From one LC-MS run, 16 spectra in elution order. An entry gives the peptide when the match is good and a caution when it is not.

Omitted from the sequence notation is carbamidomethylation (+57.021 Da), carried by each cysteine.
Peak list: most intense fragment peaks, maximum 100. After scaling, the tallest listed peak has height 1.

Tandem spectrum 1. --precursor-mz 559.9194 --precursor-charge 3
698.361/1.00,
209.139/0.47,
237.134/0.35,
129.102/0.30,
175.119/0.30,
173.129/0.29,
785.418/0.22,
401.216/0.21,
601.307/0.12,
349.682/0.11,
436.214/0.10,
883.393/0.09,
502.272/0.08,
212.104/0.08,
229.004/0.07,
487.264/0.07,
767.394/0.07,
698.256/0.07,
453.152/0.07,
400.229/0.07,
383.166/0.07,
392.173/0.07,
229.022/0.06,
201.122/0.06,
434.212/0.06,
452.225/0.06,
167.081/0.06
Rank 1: ERS(+79.97)PPSM(+15.99)VPNSPQR
Match confidence: good, 90%
Other contenders: ERSPPS(+79.97)M(+15.99)VPNSPQR [speculative, 10%]
The site of the modification is ambiguous.
Protein match: Branchpoint-bridging protein (sfa-1, G5EF97)
Protein's organism: Caenorhabditis elegans
Explained peaks (top candidate):
- 698.361: y6
- 175.119: y1
- 601.307: y5
- 349.682: y6²⁺
- 212.104: internal PN
- 487.264: y4
- 453.152: b3
- 400.229: y3
- 392.173: b7-H3PO4²⁺
- 452.225: b4-H3PO4

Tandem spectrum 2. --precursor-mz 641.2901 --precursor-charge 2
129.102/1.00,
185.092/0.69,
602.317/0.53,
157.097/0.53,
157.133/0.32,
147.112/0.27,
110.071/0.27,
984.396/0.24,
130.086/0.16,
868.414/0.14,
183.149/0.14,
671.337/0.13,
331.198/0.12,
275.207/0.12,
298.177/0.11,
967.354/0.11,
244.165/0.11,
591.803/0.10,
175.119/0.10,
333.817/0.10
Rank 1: SPINTS(+79.97)PSSSPK
Match confidence: firm, 98%
Protein match: Protein Phosphatase Four Regulatory subunit (ppfr-2, P91198)
Protein's organism: Caenorhabditis elegans
Explained peaks:
- 129.102: y1-H2O
- 185.092: b2
- 602.317: y6
- 157.097: a2
- 147.112: y1
- 984.396: y9
- 130.086: y1-NH3
- 671.337: y7-H3PO4
- 331.198: y3
- 298.177: b3
- 244.165: y2

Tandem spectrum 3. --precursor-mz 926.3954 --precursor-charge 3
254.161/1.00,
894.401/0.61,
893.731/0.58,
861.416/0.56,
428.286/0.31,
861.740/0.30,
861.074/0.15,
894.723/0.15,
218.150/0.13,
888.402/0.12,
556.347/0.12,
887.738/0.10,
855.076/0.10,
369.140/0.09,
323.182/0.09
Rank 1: RPS(+79.97)AS(+79.97)NDSNCRTSNATQVDQPLAK
Match confidence: speculative, 10%
Other contenders: RPS(+79.97)ASNDS(+79.97)NCRTSNATQVDQPLAK [speculative, 10%]; RPS(+79.97)ASNDSNCRTS(+79.97)NATQVDQPLAK [speculative, 10%]; RPS(+79.97)ASNDSNCRTSNAT(+79.97)QVDQPLAK [speculative, 5%]
The site of the modification is ambiguous.
Explained peaks (top candidate):
- 254.161: b2
- 893.731: prec-H3PO4³⁺
- 428.286: y4
- 218.150: y2
- 556.347: y5
- 323.182: b3-H3PO4

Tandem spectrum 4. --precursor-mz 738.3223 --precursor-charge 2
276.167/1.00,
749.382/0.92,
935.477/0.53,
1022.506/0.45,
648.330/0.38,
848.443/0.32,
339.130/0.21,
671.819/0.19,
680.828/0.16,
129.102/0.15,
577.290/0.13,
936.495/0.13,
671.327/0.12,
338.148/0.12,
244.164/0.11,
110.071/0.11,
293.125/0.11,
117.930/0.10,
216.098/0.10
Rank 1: QSS(+79.97)ASSVTASVDTR
Match confidence: good, 85%
Other contenders: QS(+79.97)SASSVTASVDTR [speculative, 10%]
The site of the modification is ambiguous.
Protein match: Protein SZT2 (CELE_F54B3.1, O62263)
Protein's organism: Caenorhabditis elegans
Explained peaks (top candidate):
- 276.167: y2
- 749.382: y7
- 935.477: y9
- 1022.506: y10
- 648.330: y6
- 848.443: y8
- 577.290: y5
- 216.098: b2

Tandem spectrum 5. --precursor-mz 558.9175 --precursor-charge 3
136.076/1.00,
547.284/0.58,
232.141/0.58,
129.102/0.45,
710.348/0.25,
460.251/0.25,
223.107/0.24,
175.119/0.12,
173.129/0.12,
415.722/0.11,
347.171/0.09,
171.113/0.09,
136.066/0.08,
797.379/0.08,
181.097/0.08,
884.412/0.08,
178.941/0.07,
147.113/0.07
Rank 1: AKS(+79.97)PEPTSSYSLDGR
Match confidence: good, 90%
Other contenders: AKSPEPT(+79.97)SSYSLDGR [speculative, 5%]
The site of the modification is ambiguous.
Protein match: Uncharacterized protein (CELE_E01G6.2, Q19022)
Protein's organism: Caenorhabditis elegans
Explained peaks (top candidate):
- 136.076: Imm-Y
- 547.284: y5
- 232.141: y2
- 710.348: y6
- 460.251: y4
- 175.119: y1
- 347.171: y3
- 797.379: y7
- 884.412: y8

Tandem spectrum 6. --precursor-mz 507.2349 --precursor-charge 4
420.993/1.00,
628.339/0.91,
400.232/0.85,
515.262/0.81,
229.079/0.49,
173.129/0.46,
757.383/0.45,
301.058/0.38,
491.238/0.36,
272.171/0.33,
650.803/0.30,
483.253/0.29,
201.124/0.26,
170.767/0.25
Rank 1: KGS(+79.97)IDGHM(+15.99)LPHEIDQPR
Match confidence: good, 90%
Protein match: Protein Scribble homolog let-413 (let-413, O61967)
Protein's organism: Caenorhabditis elegans
Explained peaks:
- 628.339: y5
- 400.232: y3
- 515.262: y4
- 757.383: y6
- 491.238: prec-CH4SO⁴⁺
- 272.171: y2
- 650.803: b12-H3PO4²⁺
- 483.253: b5-H3PO4

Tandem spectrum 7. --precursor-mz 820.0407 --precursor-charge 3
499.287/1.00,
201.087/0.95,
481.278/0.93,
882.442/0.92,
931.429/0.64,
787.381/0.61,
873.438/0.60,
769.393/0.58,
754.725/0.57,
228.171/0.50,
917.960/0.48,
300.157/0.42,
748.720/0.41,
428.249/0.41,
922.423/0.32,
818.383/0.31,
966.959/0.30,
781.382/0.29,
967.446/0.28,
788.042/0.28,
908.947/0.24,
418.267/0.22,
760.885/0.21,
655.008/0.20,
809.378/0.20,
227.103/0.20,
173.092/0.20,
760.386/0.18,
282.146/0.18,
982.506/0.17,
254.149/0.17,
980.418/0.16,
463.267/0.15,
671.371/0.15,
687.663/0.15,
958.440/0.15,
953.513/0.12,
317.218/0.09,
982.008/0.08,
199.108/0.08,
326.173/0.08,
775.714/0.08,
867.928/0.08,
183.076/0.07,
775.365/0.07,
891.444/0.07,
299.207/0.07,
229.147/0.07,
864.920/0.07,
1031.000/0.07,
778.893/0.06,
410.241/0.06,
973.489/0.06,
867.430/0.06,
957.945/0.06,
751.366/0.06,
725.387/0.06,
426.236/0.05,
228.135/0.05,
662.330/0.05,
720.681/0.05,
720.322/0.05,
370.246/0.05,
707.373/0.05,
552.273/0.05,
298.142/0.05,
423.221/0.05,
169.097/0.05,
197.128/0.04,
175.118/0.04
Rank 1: EAVKAPEPVECVGS(+79.97)RPSS(+79.97)TGLK
Match confidence: tentative, 45%
Other contenders: EAVKAPEPVECVGS(+79.97)RPS(+79.97)STGLK [tentative, 40%]
The site of the modification is ambiguous.
Protein match: Translational repressor ifet-1 (ifet-1, Q20898)
Protein's organism: Caenorhabditis elegans
Explained peaks (top candidate):
- 499.287: b5
- 201.087: b2
- 481.278: b5-H2O
- 931.429: y17-H3PO4²⁺
- 787.381: prec-H3PO4³⁺
- 228.171: internal VK
- 300.157: b3
- 428.249: b4
- 818.383: y15-H3PO4²⁺
- 966.959: y18-H3PO4²⁺
- 418.267: y4
- 227.103: internal PE
- 173.092: a2
- 282.146: b3-H2O
- 980.418: y17²⁺
- 671.371: y7-H3PO4
- 317.218: y3
- 199.108: internal PE-CO
- 326.173: internal EPV
- 183.076: b2-H2O
- 299.207: y3-H2O
- 1031.000: y19-H3PO4²⁺
- 410.241: b4-H2O
- 725.387: b7
- 426.236: internal KAPE
- 720.322: y13-H3PO4²⁺
- 370.246: internal AVKA
- 707.373: b7-H2O
- 298.142: internal APE
- 423.221: internal PEPV
- 169.097: internal AP
- 197.128: internal PV

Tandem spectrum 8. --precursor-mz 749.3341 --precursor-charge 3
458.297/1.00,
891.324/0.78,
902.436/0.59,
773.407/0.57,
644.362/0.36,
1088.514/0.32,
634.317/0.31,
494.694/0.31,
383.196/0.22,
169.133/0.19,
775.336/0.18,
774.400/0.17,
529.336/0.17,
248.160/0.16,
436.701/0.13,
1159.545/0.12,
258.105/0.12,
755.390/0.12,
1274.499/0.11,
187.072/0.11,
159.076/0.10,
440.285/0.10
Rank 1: VSS(+79.97)AHEEAPVADAEEDAPLTK
Match confidence: tentative, 50%
Other contenders: VS(+79.97)SAHEEAPVADAEEDAPLTK [tentative, 50%]
The site of the modification is ambiguous.
Protein match: Uncharacterized protein T28D9.1 (T28D9.1, Q10020)
Protein's organism: Caenorhabditis elegans
Explained peaks (top candidate):
- 458.297: y4
- 891.324: b8
- 902.436: y8
- 773.407: y7
- 644.362: y6
- 1088.514: y10
- 494.694: b9²⁺
- 529.336: y5
- 248.160: y2
- 1159.545: y11
- 755.390: y7-H2O
- 187.072: internal AD
- 159.076: internal AD-CO
- 440.285: y4-H2O

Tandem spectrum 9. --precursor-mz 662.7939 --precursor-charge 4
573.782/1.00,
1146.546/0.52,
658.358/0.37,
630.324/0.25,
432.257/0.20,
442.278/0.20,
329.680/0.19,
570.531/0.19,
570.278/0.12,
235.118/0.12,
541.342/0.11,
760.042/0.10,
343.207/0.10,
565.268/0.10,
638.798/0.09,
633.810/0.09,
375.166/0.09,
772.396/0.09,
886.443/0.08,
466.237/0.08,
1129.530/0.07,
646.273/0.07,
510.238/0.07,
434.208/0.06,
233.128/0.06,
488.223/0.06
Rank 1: GVST(+79.97)PHT(+79.97)PSEVHIPYNNPEKER
Match confidence: speculative, 30%
Other contenders: GVST(+79.97)PHTPS(+79.97)EVHIPYNNPEKER [speculative, 15%]; GVSTPHT(+79.97)PS(+79.97)EVHIPYNNPEKER [speculative, 15%]; GVS(+79.97)TPHT(+79.97)PSEVHIPYNNPEKER [speculative, 10%]
The site of the modification is ambiguous.
Explained peaks (top candidate):
- 573.782: y9²⁺
- 1146.546: y9
- 658.358: y5
- 630.324: y10²⁺
- 432.257: y3
- 329.680: y5²⁺
- 235.118: internal PH
- 565.268: y9-NH3²⁺
- 375.166: internal PYN
- 772.396: y6
- 886.443: y7
- 466.237: y11³⁺
- 1129.530: y9-NH3
- 646.273: b12-H3PO4²⁺

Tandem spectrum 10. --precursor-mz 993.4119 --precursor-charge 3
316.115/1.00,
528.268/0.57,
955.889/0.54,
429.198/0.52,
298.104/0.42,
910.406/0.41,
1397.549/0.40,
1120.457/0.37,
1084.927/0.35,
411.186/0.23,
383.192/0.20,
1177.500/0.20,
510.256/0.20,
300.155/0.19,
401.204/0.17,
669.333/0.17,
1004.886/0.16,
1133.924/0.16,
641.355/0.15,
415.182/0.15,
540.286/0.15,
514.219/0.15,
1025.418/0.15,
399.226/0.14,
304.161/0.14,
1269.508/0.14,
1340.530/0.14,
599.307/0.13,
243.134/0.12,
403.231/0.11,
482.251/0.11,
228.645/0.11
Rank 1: EGEIVLAGSNPSAEEGAEDDGS(+79.97)DEHVER
Match confidence: firm, 99%
Protein match: Translationally-controlled tumor protein homolog (tct-1, Q93573)
Protein's organism: Caenorhabditis elegans
Explained peaks:
- 316.115: b3
- 528.268: b5
- 955.889: y18-H3PO4²⁺
- 429.198: b4
- 298.104: b3-H2O
- 910.406: y8-H3PO4
- 1397.549: y13-H3PO4
- 1120.457: y22-H3PO4²⁺
- 1084.927: y21-H3PO4²⁺
- 411.186: b4-H2O
- 510.256: b5-H2O
- 300.155: internal GEI
- 401.204: a4
- 669.333: y5
- 1133.924: y21²⁺
- 641.355: b6
- 540.286: y4
- 514.219: internal PSAEE
- 399.226: internal GEIV
- 304.161: y2
- 1269.508: y11-H3PO4
- 1340.530: y12-H3PO4
- 243.134: internal EI
- 403.231: y3

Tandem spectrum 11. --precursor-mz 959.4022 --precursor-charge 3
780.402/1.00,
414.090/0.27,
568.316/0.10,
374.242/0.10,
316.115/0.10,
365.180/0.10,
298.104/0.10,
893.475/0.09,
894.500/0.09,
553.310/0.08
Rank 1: EGELDEEEETEEGPTT(+79.97)QIPDGHGGIK
Match confidence: speculative, 25%
Other contenders: EGELDEEEETEEGPT(+79.97)TQIPDGHGGIK [speculative, 20%]; EGELDEEEET(+79.97)EEGPTTQIPDGHGGIK [speculative, 15%]
The site of the modification is ambiguous.
Explained peaks (top candidate):
- 780.402: y8
- 568.316: y6
- 374.242: y4
- 316.115: b3
- 298.104: b3-H2O
- 893.475: y9

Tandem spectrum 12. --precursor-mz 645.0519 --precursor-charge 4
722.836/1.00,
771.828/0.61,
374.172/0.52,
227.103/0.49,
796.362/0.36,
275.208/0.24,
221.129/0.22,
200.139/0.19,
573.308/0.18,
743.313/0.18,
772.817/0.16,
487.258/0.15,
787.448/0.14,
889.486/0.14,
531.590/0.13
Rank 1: AKPEFITTFGGGADRDS(+79.97)DDEIKK
Match confidence: good, 90%
Protein match: Suppressor of white apricot N-terminal domain-containing protein (CELE_F28C1.1, Q19854)
Protein's organism: Caenorhabditis elegans
Explained peaks:
- 722.836: y14-H3PO4²⁺
- 771.828: y14²⁺
- 374.172: internal PEF
- 227.103: internal PE
- 796.362: y15-H3PO4²⁺
- 275.208: y2
- 200.139: b2
- 573.308: b5
- 743.313: y13²⁺
- 487.258: internal PEFI
- 787.448: b7

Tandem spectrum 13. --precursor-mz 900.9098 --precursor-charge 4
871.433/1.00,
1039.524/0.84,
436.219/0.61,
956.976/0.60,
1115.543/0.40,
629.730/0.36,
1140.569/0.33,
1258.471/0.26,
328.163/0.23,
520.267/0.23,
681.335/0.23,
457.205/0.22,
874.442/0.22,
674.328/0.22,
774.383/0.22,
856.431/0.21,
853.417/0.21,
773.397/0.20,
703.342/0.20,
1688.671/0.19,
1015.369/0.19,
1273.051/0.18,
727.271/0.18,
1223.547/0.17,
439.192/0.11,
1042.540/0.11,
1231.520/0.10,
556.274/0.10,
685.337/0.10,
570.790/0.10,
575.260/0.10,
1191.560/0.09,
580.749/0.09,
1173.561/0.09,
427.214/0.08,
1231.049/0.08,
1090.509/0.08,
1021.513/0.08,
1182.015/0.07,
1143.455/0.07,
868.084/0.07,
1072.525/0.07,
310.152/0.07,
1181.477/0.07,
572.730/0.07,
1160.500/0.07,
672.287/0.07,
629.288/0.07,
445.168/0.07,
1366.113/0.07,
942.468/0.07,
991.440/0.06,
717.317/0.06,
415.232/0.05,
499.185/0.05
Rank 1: TKSGS(+79.97)DASSNAGDISTEPPHQDVVTPAPAFVEHTA
Match confidence: tentative, 40%
Other contenders: TKS(+79.97)GSDASSNAGDISTEPPHQDVVTPAPAFVEHTA [tentative, 40%]; T(+79.97)KSGSDASSNAGDISTEPPHQDVVTPAPAFVEHTA [speculative, 5%]
The site of the modification is ambiguous.
Protein match: Cytosolic purine 5'-nucleotidase (ntfc-1, Q95X21)
Protein's organism: Caenorhabditis elegans
Explained peaks (top candidate):
- 871.433: y8
- 1039.524: y10
- 436.219: y8²⁺
- 956.976: y18²⁺
- 1115.543: y21²⁺
- 629.730: b13²⁺
- 1140.569: y11
- 1258.471: b13
- 328.163: y3
- 520.267: y10²⁺
- 681.335: y19³⁺
- 457.205: y4
- 674.328: internal PPHQDV
- 774.383: y7
- 853.417: y8-H2O
- 703.342: y6
- 1688.671: b17
- 1015.369: b10
- 1273.051: b25-NH3²⁺
- 727.271: b7
- 439.192: y4-H2O
- 556.274: y5
- 685.337: y6-H2O
- 570.790: y11²⁺
- 575.260: internal PPHQD
- 580.749: b13-H3PO4²⁺
- 427.214: y8-H2O²⁺
- 1231.049: b24²⁺
- 1021.513: y19²⁺
- 310.152: y3-H2O
- 1160.500: b13-H3PO4
- 629.288: b7-H3PO4
- 942.468: y9
- 415.232: internal PAFV
- 499.185: b10-H2O²⁺

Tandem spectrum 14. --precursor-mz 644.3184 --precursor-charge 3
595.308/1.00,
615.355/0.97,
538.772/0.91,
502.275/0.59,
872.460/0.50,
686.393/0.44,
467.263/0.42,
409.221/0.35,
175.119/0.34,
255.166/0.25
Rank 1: ATHVS(+79.97)PSLSVDAALQQAR
Match confidence: tentative, 45%
Other contenders: ATHVSPS(+79.97)LSVDAALQQAR [speculative, 25%]; ATHVSPSLS(+79.97)VDAALQQAR [speculative, 15%]
The site of the modification is ambiguous.
Protein match: Regulatory protein zeste (CELE_M106.2, Q09592)
Protein's organism: Caenorhabditis elegans
Explained peaks (top candidate):
- 615.355: y5
- 538.772: b11-H3PO4²⁺
- 502.275: y4
- 872.460: y8
- 686.393: y6
- 409.221: b4
- 175.119: y1

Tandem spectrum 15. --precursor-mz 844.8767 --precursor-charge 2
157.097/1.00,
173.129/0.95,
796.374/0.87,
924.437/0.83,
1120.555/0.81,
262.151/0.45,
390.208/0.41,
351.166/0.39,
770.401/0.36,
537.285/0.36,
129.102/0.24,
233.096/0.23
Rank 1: TVGGSS(+79.97)PVQQMFQSR
Match confidence: fair, 65%
Other contenders: TVGGS(+79.97)SPVQQMFQSR [speculative, 15%]; T(+79.97)VGGSSPVQQMFQSR [speculative, 10%]
The site of the modification is ambiguous.
Protein match: Regulatory protein zeste (CELE_M106.2, Q09592)
Protein's organism: Caenorhabditis elegans
Explained peaks (top candidate):
- 157.097: internal VG
- 173.129: a2
- 796.374: y6
- 924.437: y7
- 1120.555: y9
- 262.151: y2
- 390.208: y3
- 537.285: y4
- 129.102: internal VG-CO

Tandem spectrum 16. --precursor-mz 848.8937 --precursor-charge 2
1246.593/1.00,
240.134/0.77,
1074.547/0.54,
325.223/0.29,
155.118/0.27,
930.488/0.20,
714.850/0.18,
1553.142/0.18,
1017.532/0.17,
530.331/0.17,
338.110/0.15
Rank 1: VAS(+79.97)IGDGSGEVDEILR
Match confidence: good, 90%
Protein match: ABC-type glutathione-S-conjugate transporter (mrp-2, Q94137)
Protein's organism: Caenorhabditis elegans
Explained peaks:
- 1246.593: y12
- 240.134: b3-H3PO4
- 1074.547: y10
- 930.488: y8
- 714.850: y14-H3PO4²⁺
- 1017.532: y9
- 530.331: y4
- 338.110: b3

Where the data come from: Sample source (organism): Caenorhabditis elegans. The study asks how C. elegans encodes a learned salt concentration, and seeks neuronal targets of the kinase PKC-1. Neuron-specific proteins were biotinylated by pan-neuronal TurboID and enriched with streptavidin. Total and phosphopeptide profiles were then compared between pkc-1 loss-of-function mutants and worms expressing gain-of-function pkc-1 pan-neuronally, in triplicate. Recorded for this sample: material: whole animals, neuronal proteins labelled by TurboID; genotype: pan-neuronal pkc-1(A160E) gain of function; pan-neuronal TurboID; time: young adult; extract: streptavidin-enriched proteins, phosphopeptides. Proteins were proteolysed with trypsin. Instrument: Q Exactive HF, HCD.